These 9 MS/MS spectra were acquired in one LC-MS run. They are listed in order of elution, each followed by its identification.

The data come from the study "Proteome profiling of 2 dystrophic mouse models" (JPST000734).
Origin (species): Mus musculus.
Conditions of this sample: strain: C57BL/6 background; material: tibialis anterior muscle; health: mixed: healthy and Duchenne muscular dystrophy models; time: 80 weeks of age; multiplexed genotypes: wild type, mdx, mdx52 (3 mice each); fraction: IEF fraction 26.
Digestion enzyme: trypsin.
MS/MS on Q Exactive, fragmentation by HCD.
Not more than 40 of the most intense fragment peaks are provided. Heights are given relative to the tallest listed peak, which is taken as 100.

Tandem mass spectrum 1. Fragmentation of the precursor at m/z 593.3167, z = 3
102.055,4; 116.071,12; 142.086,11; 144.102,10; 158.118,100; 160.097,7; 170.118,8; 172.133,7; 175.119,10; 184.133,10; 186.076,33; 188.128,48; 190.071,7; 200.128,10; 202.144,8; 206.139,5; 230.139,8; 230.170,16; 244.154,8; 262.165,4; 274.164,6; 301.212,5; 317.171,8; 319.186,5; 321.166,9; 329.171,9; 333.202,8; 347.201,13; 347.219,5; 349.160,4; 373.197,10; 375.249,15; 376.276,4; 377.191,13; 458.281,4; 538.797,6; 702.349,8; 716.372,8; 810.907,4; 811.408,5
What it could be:
1) (+229.16)-VEEDQK(+229.16)EDATR - 90%
Error: +1.3 ppm; Intensity explained: 15%; Bond coverage: 4 of 10
Ions assigned:
102.055,4 = immonium E; 116.071,12 = none; 142.086,11 = none; 144.102,10 = none; 158.118,100 = none; 160.097,7 = none; 170.118,8 = none; 172.133,7 = none; 175.119,10 = y1; 184.133,10 = none; 186.076,33 = none; 188.128,48 = none; 190.071,7 = none; 200.128,10 = none; 202.144,8 = none; 206.139,5 = none; 230.139,8 = none; 230.170,16 = whole tag; 244.154,8 = none; 262.165,4 = none; 274.164,6 = none; 301.212,5 = none; 317.171,8 = none; 319.186,5 = none; 321.166,9 = none; 329.171,9 = none; 333.202,8 = none; 347.201,13 = y3; 347.219,5 = none; 349.160,4 = none; 373.197,10 = none; 375.249,15 = none; 376.276,4 = none; 377.191,13 = none; 458.281,4 = b2; 538.797,6 = y7²⁺; 702.349,8 = b4; 716.372,8 = b8²⁺; 810.907,4 = none; 811.408,5 = none

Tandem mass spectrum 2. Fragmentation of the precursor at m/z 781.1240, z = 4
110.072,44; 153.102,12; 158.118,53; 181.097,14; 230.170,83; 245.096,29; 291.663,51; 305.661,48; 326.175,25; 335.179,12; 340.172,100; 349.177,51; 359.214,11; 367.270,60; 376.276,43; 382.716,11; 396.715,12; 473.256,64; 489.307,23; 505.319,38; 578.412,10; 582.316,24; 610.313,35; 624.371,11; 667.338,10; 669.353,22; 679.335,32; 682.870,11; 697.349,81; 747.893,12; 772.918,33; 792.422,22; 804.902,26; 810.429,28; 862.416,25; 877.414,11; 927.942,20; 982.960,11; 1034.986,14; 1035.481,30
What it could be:
1) (+229.16)-EGGHSLPM(+15.99)SQEDDEEEEK(+229.16)DEK(+229.16) - 99%
Error: +0.6 ppm; Intensity explained: 68%; Bond coverage: 11 of 20
Ions assigned:
110.072,44 = immonium H; 153.102,12 = none; 158.118,53 = none; 181.097,14 = none; 230.170,83 = whole tag; 245.096,29 = internal-PM(+15.99); 291.663,51 = none; 305.661,48 = b4²⁺; 326.175,25 = none; 335.179,12 = none; 340.172,100 = b5-H2O²⁺; 349.177,51 = b5²⁺; 359.214,11 = b1; 367.270,60 = none; 376.276,43 = y1; 382.716,11 = none; 396.715,12 = b6-H2O²⁺; 473.256,64 = b3; 489.307,23 = y4²⁺; 505.319,38 = y2; 578.412,10 = none; 582.316,24 = a4; 610.313,35 = b4; 624.371,11 = none; 667.338,10 = none; 669.353,22 = a5; 679.335,32 = b5-H2O; 682.870,11 = y7²⁺; 697.349,81 = b5; 747.893,12 = none; 772.918,33 = none; 792.422,22 = b6-H2O; 804.902,26 = y9²⁺; 810.429,28 = b6; 862.416,25 = y10²⁺; 877.414,11 = none; 927.942,20 = none; 982.960,11 = none; 1034.986,14 = none; 1035.481,30 = none

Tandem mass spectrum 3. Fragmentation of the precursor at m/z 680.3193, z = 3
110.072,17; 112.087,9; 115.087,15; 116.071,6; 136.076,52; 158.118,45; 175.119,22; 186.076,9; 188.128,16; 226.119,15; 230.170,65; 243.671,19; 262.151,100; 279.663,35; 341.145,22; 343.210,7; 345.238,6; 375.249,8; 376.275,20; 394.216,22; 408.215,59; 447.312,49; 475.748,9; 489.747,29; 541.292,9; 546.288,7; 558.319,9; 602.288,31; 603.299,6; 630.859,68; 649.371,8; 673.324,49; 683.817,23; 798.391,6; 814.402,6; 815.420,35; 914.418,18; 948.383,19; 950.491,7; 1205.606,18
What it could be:
1) (+229.16)-RGDAGEYLC(+57.02)DAPQDSR - 99%
Error: -0.8 ppm; Intensity explained: 61%; Bond coverage: 8 of 15
Ions assigned:
110.072,17 = none; 112.087,9 = immonium R-NH3; 115.087,15 = none; 116.071,6 = none; 136.076,52 = immonium Y; 158.118,45 = none; 175.119,22 = y1; 186.076,9 = none; 188.128,16 = none; 226.119,15 = internal-PQ; 230.170,65 = whole tag; 243.671,19 = none; 262.151,100 = y2; 279.663,35 = b3²⁺; 341.145,22 = internal-PQD; 343.210,7 = none; 345.238,6 = none; 375.249,8 = none; 376.275,20 = none; 394.216,22 = none; 408.215,59 = b6²⁺; 447.312,49 = none; 475.748,9 = none; 489.747,29 = b7²⁺; 541.292,9 = b3-NH3; 546.288,7 = b8²⁺; 558.319,9 = b3; 602.288,31 = y5; 603.299,6 = none; 630.859,68 = none; 649.371,8 = none; 673.324,49 = y6; 683.817,23 = b10²⁺; 798.391,6 = b6-NH3; 814.402,6 = none; 815.420,35 = b6; 914.418,18 = none; 948.383,19 = y8; 950.491,7 = none; 1205.606,18 = none

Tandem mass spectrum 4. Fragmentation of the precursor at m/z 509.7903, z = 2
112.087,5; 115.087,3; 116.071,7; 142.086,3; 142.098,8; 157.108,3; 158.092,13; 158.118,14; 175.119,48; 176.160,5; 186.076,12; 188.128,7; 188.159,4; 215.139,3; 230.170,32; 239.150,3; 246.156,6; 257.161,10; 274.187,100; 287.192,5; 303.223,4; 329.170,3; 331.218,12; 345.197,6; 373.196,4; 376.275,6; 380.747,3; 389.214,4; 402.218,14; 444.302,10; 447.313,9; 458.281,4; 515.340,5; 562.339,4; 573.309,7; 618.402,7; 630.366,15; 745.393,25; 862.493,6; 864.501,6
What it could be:
1) (+229.16)-TLADDVR - 98%
Error: +0.3 ppm; Intensity explained: 64%; Bond coverage: 6 of 6
Ions assigned:
112.087,5 = immonium R-NH3; 115.087,3 = none; 116.071,7 = none; 142.086,3 = none; 142.098,8 = none; 157.108,3 = y1-H2O; 158.092,13 = y1-NH3; 158.118,14 = none; 175.119,48 = y1; 176.160,5 = none; 186.076,12 = none; 188.128,7 = none; 188.159,4 = none; 215.139,3 = none; 230.170,32 = whole tag; 239.150,3 = none; 246.156,6 = none; 257.161,10 = y2-NH3; 274.187,100 = y2; 287.192,5 = none; 303.223,4 = a1; 329.170,3 = none; 331.218,12 = b1; 345.197,6 = none; 373.196,4 = none; 376.275,6 = none; 380.747,3 = none; 389.214,4 = y3; 402.218,14 = none; 444.302,10 = b2; 447.313,9 = none; 458.281,4 = none; 515.340,5 = b3; 562.339,4 = none; 573.309,7 = none; 618.402,7 = none; 630.366,15 = b4; 745.393,25 = b5; 862.493,6 = none; 864.501,6 = none

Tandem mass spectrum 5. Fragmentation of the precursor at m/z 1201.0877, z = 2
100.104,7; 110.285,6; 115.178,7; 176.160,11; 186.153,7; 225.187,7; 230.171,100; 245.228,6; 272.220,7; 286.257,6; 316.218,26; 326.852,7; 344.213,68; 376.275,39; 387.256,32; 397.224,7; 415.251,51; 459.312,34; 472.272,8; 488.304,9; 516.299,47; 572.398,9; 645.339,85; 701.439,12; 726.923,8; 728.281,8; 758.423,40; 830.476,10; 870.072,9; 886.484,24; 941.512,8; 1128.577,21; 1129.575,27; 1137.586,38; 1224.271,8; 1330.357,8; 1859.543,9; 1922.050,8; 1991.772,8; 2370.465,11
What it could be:
1) (+229.16)-NATELQNSGM(+15.99)SEEELM(+15.99)K(+229.16) - 90%
Error: +2.3 ppm; Intensity explained: 68%; Bond coverage: 7 of 16
Ions assigned:
100.104,7 = none; 110.285,6 = none; 115.178,7 = none; 176.160,11 = none; 186.153,7 = none; 225.187,7 = none; 230.171,100 = whole tag; 245.228,6 = none; 272.220,7 = none; 286.257,6 = none; 316.218,26 = a1; 326.852,7 = none; 344.213,68 = b1; 376.275,39 = y1; 387.256,32 = a2; 397.224,7 = none; 415.251,51 = b2; 459.312,34 = y2-CH4SO; 472.272,8 = none; 488.304,9 = a3; 516.299,47 = b3; 572.398,9 = y3-CH4SO; 645.339,85 = b4; 701.439,12 = y4-CH4SO; 726.923,8 = none; 728.281,8 = none; 758.423,40 = b5; 830.476,10 = none; 870.072,9 = none; 886.484,24 = b6; 941.512,8 = none; 1128.577,21 = none; 1129.575,27 = none; 1137.586,38 = none; 1224.271,8 = none; 1330.357,8 = none; 1859.543,9 = none; 1922.050,8 = none; 1991.772,8 = none; 2370.465,11 = none

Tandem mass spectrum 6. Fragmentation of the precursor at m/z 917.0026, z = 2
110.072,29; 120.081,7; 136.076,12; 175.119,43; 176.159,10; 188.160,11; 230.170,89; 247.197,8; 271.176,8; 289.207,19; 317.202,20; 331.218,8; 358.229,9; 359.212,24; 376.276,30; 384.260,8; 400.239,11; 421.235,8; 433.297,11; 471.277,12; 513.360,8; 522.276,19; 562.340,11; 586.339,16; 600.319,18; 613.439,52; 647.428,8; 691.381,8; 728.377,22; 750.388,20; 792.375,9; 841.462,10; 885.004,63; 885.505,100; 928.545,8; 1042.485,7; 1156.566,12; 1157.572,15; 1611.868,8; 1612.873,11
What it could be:
1) (+229.16)-SM(+15.99)AEQIEADVILLR - 90%
Error: -0.5 ppm; Intensity explained: 67%; Bond coverage: 5 of 13
Ions assigned:
110.072,29 = none; 120.081,7 = none; 136.076,12 = none; 175.119,43 = y1; 176.159,10 = none; 188.160,11 = none; 230.170,89 = whole tag; 247.197,8 = none; 271.176,8 = y2-NH3; 289.207,19 = a1; 317.202,20 = b1; 331.218,8 = none; 358.229,9 = none; 359.212,24 = none; 376.276,30 = none; 384.260,8 = y3-NH3; 400.239,11 = b2-CH4SO; 421.235,8 = none; 433.297,11 = none; 471.277,12 = b3-CH4SO; 513.360,8 = none; 522.276,19 = none; 562.340,11 = none; 586.339,16 = none; 600.319,18 = b4-CH4SO; 613.439,52 = y5; 647.428,8 = none; 691.381,8 = none; 728.377,22 = b5-CH4SO; 750.388,20 = y13-NH3²⁺; 792.375,9 = b5; 841.462,10 = b6-CH4SO; 885.004,63 = p-CH4SO²⁺; 885.505,100 = p-CH4SO²⁺ 13C; 928.545,8 = y8; 1042.485,7 = none; 1156.566,12 = b9-CH4SO; 1157.572,15 = b9-CH4SO 13C; 1611.868,8 = none; 1612.873,11 = none

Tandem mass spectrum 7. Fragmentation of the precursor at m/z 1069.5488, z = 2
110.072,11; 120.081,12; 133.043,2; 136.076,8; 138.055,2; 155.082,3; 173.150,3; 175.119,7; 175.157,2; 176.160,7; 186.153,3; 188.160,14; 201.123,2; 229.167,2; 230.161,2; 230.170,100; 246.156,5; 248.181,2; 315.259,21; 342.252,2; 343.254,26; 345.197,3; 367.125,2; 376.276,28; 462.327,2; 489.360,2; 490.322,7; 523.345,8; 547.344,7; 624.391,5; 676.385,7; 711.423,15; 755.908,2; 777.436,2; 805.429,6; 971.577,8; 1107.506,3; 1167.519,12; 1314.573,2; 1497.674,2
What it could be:
1) (+229.16)-LFGEESC(+57.02)DFLSTFK(+229.16) - 99%
Error: +1.1 ppm; Intensity explained: 76%; Bond coverage: 10 of 13
Ions assigned:
110.072,11 = none; 120.081,12 = immonium F; 133.043,2 = immonium C(cam); 136.076,8 = none; 138.055,2 = none; 155.082,3 = none; 173.150,3 = none; 175.119,7 = none; 175.157,2 = none; 176.160,7 = none; 186.153,3 = none; 188.160,14 = none; 201.123,2 = internal-LS; 229.167,2 = none; 230.161,2 = none; 230.170,100 = whole tag; 246.156,5 = none; 248.181,2 = none; 315.259,21 = a1; 342.252,2 = none; 343.254,26 = b1; 345.197,3 = none; 367.125,2 = none; 376.276,28 = y1; 462.327,2 = a2; 489.360,2 = none; 490.322,7 = b2; 523.345,8 = y2; 547.344,7 = b3; 624.391,5 = y3; 676.385,7 = b4; 711.423,15 = y4; 755.908,2 = none; 777.436,2 = a5; 805.429,6 = b5; 971.577,8 = y6; 1107.506,3 = none; 1167.519,12 = b8; 1314.573,2 = none; 1497.674,2 = none

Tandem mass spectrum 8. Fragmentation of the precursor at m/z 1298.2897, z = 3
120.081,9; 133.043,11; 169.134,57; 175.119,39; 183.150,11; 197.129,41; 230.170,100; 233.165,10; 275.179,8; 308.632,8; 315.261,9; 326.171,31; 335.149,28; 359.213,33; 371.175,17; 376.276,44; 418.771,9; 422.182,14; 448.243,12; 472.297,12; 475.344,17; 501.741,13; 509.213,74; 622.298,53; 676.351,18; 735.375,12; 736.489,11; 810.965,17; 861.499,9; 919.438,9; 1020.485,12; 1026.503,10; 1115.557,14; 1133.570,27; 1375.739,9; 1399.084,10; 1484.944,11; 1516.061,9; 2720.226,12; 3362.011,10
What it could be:
1) (+229.16)-SMIDNETLPVEFLGGQPLC(+57.02)MNQYYQILSSC(+57.02)R - 90%
Error: -0.9 ppm; Intensity explained: 57%; Bond coverage: 12 of 30
Ions assigned:
120.081,9 = immonium F; 133.043,11 = immonium C(cam); 169.134,57 = none; 175.119,39 = y1; 183.150,11 = none; 197.129,41 = none; 230.170,100 = whole tag; 233.165,10 = none; 275.179,8 = none; 308.632,8 = none; 315.261,9 = none; 326.171,31 = internal-PVE; 335.149,28 = y2; 359.213,33 = none; 371.175,17 = internal-PLC(+57.02); 376.276,44 = none; 418.771,9 = none; 422.182,14 = y3; 448.243,12 = b2; 472.297,12 = none; 475.344,17 = none; 501.741,13 = none; 509.213,74 = y4; 622.298,53 = y5; 676.351,18 = b4; 735.375,12 = y6; 736.489,11 = none; 810.965,17 = none; 861.499,9 = none; 919.438,9 = b6; 1020.485,12 = b7; 1026.503,10 = y8; 1115.557,14 = b8-H2O; 1133.570,27 = b8; 1375.739,9 = none; 1399.084,10 = none; 1484.944,11 = none; 1516.061,9 = none; 2720.226,12 = none; 3362.011,10 = none

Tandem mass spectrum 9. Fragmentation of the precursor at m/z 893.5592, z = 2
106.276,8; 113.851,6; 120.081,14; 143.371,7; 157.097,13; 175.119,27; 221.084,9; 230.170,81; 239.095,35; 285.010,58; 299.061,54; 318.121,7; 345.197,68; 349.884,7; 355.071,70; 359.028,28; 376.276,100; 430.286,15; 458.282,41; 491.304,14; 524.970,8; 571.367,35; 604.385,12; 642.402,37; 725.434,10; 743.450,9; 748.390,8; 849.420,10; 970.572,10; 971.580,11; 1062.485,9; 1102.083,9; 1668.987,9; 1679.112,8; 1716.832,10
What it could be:
1) (+229.16)-DILATINVILDK(+229.16) - 99%
Error: +1.2 ppm; Intensity explained: 52%; Bond coverage: 9 of 11
Ions assigned:
106.276,8 = none; 113.851,6 = none; 120.081,14 = none; 143.371,7 = none; 157.097,13 = none; 175.119,27 = none; 221.084,9 = none; 230.170,81 = whole tag; 239.095,35 = none; 285.010,58 = none; 299.061,54 = none; 318.121,7 = none; 345.197,68 = b1; 349.884,7 = none; 355.071,70 = none; 359.028,28 = none; 376.276,100 = y1; 430.286,15 = a2; 458.282,41 = b2; 491.304,14 = y2; 524.970,8 = none; 571.367,35 = b3; 604.385,12 = y3; 642.402,37 = b4; 725.434,10 = b5-H2O; 743.450,9 = b5; 748.390,8 = none; 849.420,10 = none; 970.572,10 = b7; 971.580,11 = b7 13C; 1062.485,9 = none; 1102.083,9 = none; 1668.987,9 = none; 1679.112,8 = none; 1716.832,10 = none